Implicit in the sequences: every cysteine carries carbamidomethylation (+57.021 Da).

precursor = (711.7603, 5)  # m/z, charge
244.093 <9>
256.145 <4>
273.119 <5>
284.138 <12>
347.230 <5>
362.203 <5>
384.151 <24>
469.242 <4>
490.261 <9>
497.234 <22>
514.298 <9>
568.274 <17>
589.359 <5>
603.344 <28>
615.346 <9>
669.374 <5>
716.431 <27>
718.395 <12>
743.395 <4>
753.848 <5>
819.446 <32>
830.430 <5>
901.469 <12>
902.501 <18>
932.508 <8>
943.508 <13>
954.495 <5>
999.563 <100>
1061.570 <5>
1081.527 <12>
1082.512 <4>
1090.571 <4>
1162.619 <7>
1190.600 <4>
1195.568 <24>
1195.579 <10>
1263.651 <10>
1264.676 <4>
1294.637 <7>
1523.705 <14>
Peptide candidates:
  LASLHFPEDANVNDILDQAEVTYPWLLQSGAK: strong, 90%
PTMs: none | Formula: C161H244N40O51 | Calculated mass: 3553.7729 Da | Error: -2.2 ppm | Explained intensity: 55%
Annotated peaks:
244.093 <9> = int(DQ)
256.145 <4> = int(PW-CO)
273.119 <5> = int(QSG)
284.138 <12> = int(PW)
347.230 <5> = unassigned
362.203 <5> = y4
384.151 <24> = unassigned
469.242 <4> = unassigned
490.261 <9> = y5
497.234 <22> = unassigned
514.298 <9> = unassigned
568.274 <17> = unassigned
589.359 <5> = unassigned
603.344 <28> = y6
615.346 <9> = unassigned
669.374 <5> = b6
716.431 <27> = y7
718.395 <12> = unassigned
743.395 <4> = unassigned
753.848 <5> = b14-NH3(2+)
819.446 <32> = unassigned
830.430 <5> = unassigned
901.469 <12> = unassigned
902.501 <18> = y8
932.508 <8> = unassigned
943.508 <13> = unassigned
954.495 <5> = unassigned
999.563 <100> = y9
1061.570 <5> = unassigned
1081.527 <12> = b10
1082.512 <4> = unassigned
1090.571 <4> = unassigned
1162.619 <7> = y10
1190.600 <4> = unassigned
1195.568 <24> = unassigned
1195.579 <10> = b11
1263.651 <10> = y11
1264.676 <4> = unassigned
1294.637 <7> = b12
1523.705 <14> = b14

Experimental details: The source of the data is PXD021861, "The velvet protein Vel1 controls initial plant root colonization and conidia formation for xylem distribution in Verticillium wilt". The sample comes from Verticillium dahliae JR2. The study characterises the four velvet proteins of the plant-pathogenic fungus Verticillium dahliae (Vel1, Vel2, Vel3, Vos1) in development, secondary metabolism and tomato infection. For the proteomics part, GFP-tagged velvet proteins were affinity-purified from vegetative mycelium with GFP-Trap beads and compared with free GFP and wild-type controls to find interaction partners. Sample details: strain: JR2; material: mycelium; medium: potato dextrose medium; time: 72 h growth; extract: GFP-Trap affinity pull-down. Protein cleavage by trypsin. Run on Q Exactive HF. Fragment peaks have been charge-reduced to 1+ wherever their charge could be determined.